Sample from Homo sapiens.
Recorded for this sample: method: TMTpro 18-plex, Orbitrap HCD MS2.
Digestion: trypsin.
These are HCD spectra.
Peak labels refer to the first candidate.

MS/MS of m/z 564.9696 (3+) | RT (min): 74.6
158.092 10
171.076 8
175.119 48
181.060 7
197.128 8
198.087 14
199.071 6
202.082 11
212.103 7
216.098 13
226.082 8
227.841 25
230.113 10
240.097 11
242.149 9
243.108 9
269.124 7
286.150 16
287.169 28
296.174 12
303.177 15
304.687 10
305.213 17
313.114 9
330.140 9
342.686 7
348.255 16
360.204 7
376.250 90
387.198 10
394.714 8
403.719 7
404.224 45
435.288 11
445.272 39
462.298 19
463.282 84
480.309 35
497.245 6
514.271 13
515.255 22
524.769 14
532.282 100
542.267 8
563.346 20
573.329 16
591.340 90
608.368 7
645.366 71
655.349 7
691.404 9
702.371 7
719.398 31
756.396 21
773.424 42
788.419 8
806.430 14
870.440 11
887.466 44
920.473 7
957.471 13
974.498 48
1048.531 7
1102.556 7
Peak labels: 175.119 [y1 +R]; 303.177 [y2 +Q]; 404.224 [y3 +T]; 532.282 [y4 +Q]; 645.366 [y5 +I]; 773.424 [y6 +Q]; 887.466 [y7 +N]; 974.498 [y8 +S]; 1102.556 [y9 +Q]; 376.250 [b1 +[TMTpro]-A]; 463.282 [b2 +S]; 591.340 [b3 +Q]; 719.398 [b4 +Q]; 806.430 [b5 +S]; 920.473 [b6 +N]; 1048.531 [b7 +Q]; 158.092 [y1-NH3]; 286.150 [y2-NH3]; 387.198 [y3-NH3]; 514.271 [y4-H2O]; 515.255 [y4-NH3]; 756.396 [y6-NH3]; 870.440 [y7-NH3]; 957.471 [y8-NH3]; 445.272 [b2-H2O]; 573.329 [b3-H2O]; 702.371 [b4-NH3]; 788.419 [b5-H2O]; 348.255 [a1]; 435.288 [a2]; 563.346 [a3]; 691.404 [a4]; 198.087 [internal-SQ-H2O]; 202.082 [internal-SN]; 212.103 [internal-QT-H2O]; 216.098 [internal-SQ]; 230.113 [internal-QT]; 242.149 [internal-QI]; 243.108 [internal-NQ]; 330.140 [internal-QSN]; 305.213 [tag ion]
Proposed peptides:
1) [TMTpro]-ASQQSNQIQTQR (99%)
Modified residues: a TMTpro tag on the N-terminus; Molecular formula: C62[13C]7H118N22[15N]2O25; Precursor error: -0.3 ppm; Share of listed intensity explained: 80%; Organism: Homo sapiens; Measured neutral mass: 1691.887 Da